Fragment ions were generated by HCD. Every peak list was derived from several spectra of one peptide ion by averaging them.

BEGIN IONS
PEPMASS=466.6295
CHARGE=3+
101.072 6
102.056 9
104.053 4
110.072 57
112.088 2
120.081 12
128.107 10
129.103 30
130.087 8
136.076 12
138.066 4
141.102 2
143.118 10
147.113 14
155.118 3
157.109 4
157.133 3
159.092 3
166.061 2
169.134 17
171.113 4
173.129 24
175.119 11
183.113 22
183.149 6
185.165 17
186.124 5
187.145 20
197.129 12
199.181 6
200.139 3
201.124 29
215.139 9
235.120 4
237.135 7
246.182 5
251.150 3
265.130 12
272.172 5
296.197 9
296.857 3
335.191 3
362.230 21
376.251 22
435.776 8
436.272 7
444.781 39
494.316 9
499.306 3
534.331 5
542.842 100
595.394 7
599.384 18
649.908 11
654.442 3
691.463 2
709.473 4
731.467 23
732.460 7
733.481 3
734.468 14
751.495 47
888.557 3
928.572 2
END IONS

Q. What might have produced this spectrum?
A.
1) VTIPVHPIIRPR (99%)

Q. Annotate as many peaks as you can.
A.
immonium H	110.072
immonium R-NH3	112.088
y1-H2O	157.109
PV-CO internal	169.134
a2	173.129
y1	175.119
b2-H2O	183.113
TI-CO internal	187.145
PV internal	197.129
b2	201.124
TI internal	215.139
HP internal	235.120
VH internal	237.135
y2	272.172
b3-H2O	296.197
y9 3+	362.230
y6 2+	376.251
y7-NH3 2+	436.272
y7 2+	444.781
y8 2+	494.316
y9-NH3 2+	534.331
y9 2+	542.842
y10 2+	599.384
y11 2+	649.908
y5	654.442
y6-NH3	734.468
y6	751.495
y7	888.557